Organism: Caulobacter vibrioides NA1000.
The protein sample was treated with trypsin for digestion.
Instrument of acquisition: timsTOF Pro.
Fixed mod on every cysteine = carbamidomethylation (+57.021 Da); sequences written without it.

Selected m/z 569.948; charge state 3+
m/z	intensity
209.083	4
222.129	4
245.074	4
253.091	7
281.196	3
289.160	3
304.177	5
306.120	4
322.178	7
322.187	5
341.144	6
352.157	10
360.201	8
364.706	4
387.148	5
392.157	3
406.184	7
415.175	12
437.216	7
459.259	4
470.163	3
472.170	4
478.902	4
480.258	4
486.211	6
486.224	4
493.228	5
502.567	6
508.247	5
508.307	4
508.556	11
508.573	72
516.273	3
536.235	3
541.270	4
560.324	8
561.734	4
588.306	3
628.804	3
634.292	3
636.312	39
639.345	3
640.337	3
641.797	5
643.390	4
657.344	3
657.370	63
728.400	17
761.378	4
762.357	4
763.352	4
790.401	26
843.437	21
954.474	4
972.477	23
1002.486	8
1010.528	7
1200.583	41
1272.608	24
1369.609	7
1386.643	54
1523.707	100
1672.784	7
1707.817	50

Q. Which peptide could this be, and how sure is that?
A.
  AIHDAPTPDRVEACR | very high

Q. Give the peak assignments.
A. [(304.177, "b3-H2O"), (322.187, "b3"), (406.184, "y3"), (437.216, "b4"), (480.258, "a5"), (493.228, "y8-NH3^2+"), (508.247, "b5"), (508.573, "y13^3+"), (634.292, "y5"), (636.312, "y11^2+"), (762.357, "y13^2+"), (790.401, "y6"), (1002.486, "y8"), (1200.583, "y10"), (1369.609, "y12-NH3"), (1386.643, "y12"), (1523.707, "y13"), (1707.817, "precursor")]